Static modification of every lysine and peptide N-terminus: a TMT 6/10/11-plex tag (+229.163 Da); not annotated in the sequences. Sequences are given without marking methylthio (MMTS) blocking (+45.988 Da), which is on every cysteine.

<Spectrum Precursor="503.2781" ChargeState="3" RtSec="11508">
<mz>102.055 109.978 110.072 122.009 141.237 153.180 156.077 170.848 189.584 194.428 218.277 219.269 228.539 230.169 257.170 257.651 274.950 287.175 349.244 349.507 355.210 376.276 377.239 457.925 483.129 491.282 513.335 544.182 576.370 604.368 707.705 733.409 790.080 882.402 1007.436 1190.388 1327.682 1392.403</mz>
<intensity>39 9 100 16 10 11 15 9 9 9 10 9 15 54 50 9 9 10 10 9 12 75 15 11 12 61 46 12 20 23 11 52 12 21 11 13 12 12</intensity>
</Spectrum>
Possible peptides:
1. FNLECLHK - 99%
Molecular formula: C62[13C]8H112N14[15N]2O16S2
Precursor error: +2.1 ppm
Cleavages seen: 7 of 7
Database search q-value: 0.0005
Assigned peaks:
mz,ion
102.055,immonium E
110.072,immonium H
230.169,tag ion
257.170,y2²⁺
349.244,a1
376.276,y1
377.239,b1
491.282,b2
513.335,y2
576.370,a3
604.368,b3
733.409,b4
882.402,b5

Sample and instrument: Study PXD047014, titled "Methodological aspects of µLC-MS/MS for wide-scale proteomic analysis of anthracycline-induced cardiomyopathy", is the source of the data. The sample originates from Oryctolagus cuniculus. Conditions of this sample: strain: New Zealand White; material: left ventricular myocardium; tmt channels: daunorubicin-treated and saline control, 3 animals each. Enzymatic digestion was performed using trypsin. Which instrument and fragmentation? Q Exactive and HCD.